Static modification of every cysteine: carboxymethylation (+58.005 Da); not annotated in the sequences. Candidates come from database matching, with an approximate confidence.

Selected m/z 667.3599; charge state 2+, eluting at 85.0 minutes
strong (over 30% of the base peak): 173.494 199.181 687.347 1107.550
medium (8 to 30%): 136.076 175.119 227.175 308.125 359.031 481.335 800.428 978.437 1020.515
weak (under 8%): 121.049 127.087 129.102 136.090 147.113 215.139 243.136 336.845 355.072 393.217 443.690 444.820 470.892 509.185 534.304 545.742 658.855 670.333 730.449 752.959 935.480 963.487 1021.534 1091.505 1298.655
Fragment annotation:
687.347	y6
1107.550	y10
199.181	a2
800.428	y7
1020.515	y9
308.125	int. SGY
227.175	b2
136.076	imm Y
175.119	y1
963.487	y8
658.855	precursor-NH3²⁺
ID: LLSGYLPANTER, 0.99
Calculated mass: 1332.7038 Da
Error: +1.1 ppm
Explained intensity: 56%
Bond coverage: 6 of 11
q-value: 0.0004
Source protein: TBC1 domain family member 22B (TBC1D22B, Q9NU19)
Protein positions: 222-233
Species: Homo sapiens
Residues whose order the peaks leave open: P7-E11

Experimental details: In terms of species, the sample is from Homo sapiens. Recorded for this sample: material: immortalized podocytes, streptavidin pulldown; treatment: BioID bait Rac1; genotype: nucleotide-free mutant. The proteins had been digested by trypsin. The instrument was Orbitrap Fusion.